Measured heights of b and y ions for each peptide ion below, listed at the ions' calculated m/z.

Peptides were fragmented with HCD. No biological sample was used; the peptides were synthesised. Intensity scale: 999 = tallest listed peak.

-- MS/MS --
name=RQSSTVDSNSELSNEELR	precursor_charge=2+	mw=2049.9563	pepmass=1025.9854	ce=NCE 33
#Product m/z, Abund, ion
175.119, 216, y1
285.167, 43, b2
288.203, 340, y2
417.246, 106, y3
531.744, 13, b10++
560.279, 12, b5
659.347, 78, b6
660.331, 21, y5
747.363, 44, y6
774.374, 999, b7
817.866, 13, b15++
860.447, 160, y7
861.406, 21, b8
882.388, 34, b16++
975.449, 44, b9
989.490, 18, y8
1062.481, 18, b10
1076.522, 36, y9
1190.565, 15, y10
1191.524, 139, b11
1277.597, 753, y11
1304.608, 66, b12
1391.640, 18, b13
1392.624, 50, y12
1505.683, 12, b14
1634.725, 42, b15
1763.768, 39, b16
1894.862, 13, y17

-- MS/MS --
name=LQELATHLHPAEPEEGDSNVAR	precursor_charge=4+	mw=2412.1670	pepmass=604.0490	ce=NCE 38
#Product m/z, Abund, ion
175.119, 619, y1
242.150, 716, b2
246.156, 620, y2
345.224, 488, y3
371.193, 439, b3
397.214, 42, b7++
404.556, 30, b11+++
447.570, 68, b12+++
459.267, 503, y4
479.921, 32, b13+++
484.277, 97, b4
522.285, 175, b9++
537.247, 95, y10++
546.299, 999, y5
555.314, 43, b5
570.812, 31, b10++
661.326, 371, y6
670.852, 393, b12++
718.348, 968, y7
783.899, 80, b14++
793.420, 80, b7
847.390, 507, y8
906.504, 133, b8
976.433, 90, y9
1043.563, 225, b9
1073.486, 111, y10
1211.653, 30, b11
1340.696, 92, b12

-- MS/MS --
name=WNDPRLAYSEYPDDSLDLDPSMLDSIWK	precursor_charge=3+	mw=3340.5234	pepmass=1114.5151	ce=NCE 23
#Product m/z, Abund, ion
147.113, 55, y1
333.192, 120, y2
416.156, 153, b3
533.308, 73, y4
538.776, 112, y9++
648.335, 76, y5
761.419, 105, y6
804.360, 57, b13++
853.432, 92, b7
973.956, 236, y17++
1016.495, 109, b8
1019.445, 113, b17++
1055.488, 110, y18++
1075.987, 66, b18++
1076.544, 999, y9
1103.527, 61, b9
1133.500, 237, b19++
1191.571, 468, y10
1232.569, 194, b10
1304.656, 121, y11
1395.633, 434, b11
1419.682, 219, y12
1463.694, 74, y25++

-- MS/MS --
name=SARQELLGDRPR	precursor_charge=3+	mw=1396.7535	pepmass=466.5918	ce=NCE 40
#Product m/z, Abund, ion
158.092, 118, b3++
159.076, 212, b2
175.119, 633, y1
214.640, 572, y3++
222.122, 29, b4++
272.172, 420, y2
286.643, 154, b5++
300.664, 91, y5++
315.178, 210, b3
343.185, 35, b6++
357.206, 82, y6++
413.748, 203, y7++
428.273, 128, y3
443.236, 145, b4
478.270, 147, y8++
542.299, 335, y9++
543.300, 91, y4
563.802, 42, b10++
572.279, 999, b5
600.321, 178, y5
612.328, 133, b11++
685.363, 396, b6
713.405, 79, y6
798.447, 43, b7
970.495, 156, b9